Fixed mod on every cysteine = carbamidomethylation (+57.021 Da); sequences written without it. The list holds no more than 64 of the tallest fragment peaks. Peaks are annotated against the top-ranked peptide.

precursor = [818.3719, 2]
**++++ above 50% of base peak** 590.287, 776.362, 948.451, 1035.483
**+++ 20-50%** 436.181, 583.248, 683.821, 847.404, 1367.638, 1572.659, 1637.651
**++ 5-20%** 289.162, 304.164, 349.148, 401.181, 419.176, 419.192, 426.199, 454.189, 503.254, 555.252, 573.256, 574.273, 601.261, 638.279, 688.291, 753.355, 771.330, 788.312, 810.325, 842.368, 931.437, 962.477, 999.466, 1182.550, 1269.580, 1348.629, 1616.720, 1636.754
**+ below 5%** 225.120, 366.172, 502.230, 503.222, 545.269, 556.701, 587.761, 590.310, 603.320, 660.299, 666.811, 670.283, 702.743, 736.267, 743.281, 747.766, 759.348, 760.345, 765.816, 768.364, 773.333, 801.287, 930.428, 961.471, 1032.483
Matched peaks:
  304.16 y2 +ER
  503.25 y4 +QA
  590.29 y5 +S
  776.36 y6 +W
  847.40 y7 +A
  948.45 y8 +T
  1035.48 y9 +S
  1182.55 y10 +F
  1269.58 y11 +S
  683.82 y12++ +P
  454.19 b5
  601.26 b6 +F
  688.29 b7 +S
  573.26 y5-NH3
  1348.63 y12-H2O
  349.15 b4-H2O
  436.18 b5-H2O
  583.25 b6-H2O
  670.28 b7-H2O
  771.33 b8-H2O
  842.37 b9-H2O
  426.20 a5
  660.30 a7
  419.19 int. SPSF
Peptide candidates: {"[Gln->pyro-Glu]-QASPSFSTAWSQAER": "near certain"}
PTMs: cyclisation to pyroglutamate on the N-terminus
Precursor mass error: -2.0 ppm
Backbone bonds with an ion: 10 of 14
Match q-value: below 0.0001
Precursor neutral mass: 1634.729 Da
Order not shown by the fragments: Q1-S3, Q12-A13, E14-R15

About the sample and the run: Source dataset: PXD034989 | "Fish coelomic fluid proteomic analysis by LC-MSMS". The sample was digested using trypsin. Analysis was carried out on timsTOF Pro.